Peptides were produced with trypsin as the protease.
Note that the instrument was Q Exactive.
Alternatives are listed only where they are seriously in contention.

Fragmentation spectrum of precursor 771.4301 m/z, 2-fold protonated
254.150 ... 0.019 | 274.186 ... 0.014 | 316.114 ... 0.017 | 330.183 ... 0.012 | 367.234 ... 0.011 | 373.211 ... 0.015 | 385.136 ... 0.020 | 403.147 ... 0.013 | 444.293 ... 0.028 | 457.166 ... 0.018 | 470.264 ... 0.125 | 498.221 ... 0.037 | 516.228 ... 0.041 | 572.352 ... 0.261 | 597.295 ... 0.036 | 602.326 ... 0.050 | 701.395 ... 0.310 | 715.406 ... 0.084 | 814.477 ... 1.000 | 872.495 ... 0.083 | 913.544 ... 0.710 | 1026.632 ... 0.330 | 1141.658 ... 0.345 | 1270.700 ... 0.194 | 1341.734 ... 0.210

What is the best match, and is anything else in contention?
  LSAEDLVLEGAGLRV, 99%

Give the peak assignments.
254.150 is b3-H2O+; 274.186 is y2+; 316.114 is internal AED; 403.147 is internal SAED; 444.293 is y4+; 498.221 is b5-H2O+; 516.228 is b5+; 572.352 is y6+; 701.395 is y7+; 814.477 is y8+; 913.544 is y9+; 1026.632 is y10+; 1141.658 is y11+; 1270.700 is y12+; 1341.734 is y13+

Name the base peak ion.
m/z 814.477 is labelled y8+, which refers to the last 8 residues (LEGAGLRV), charge 1+.

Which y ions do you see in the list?
y2, y4, y6, y7, y8, y9, y10, y11, y12 and y13.

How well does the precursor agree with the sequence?
-0.3 ppm, based on a calculated m/z of 771.4303.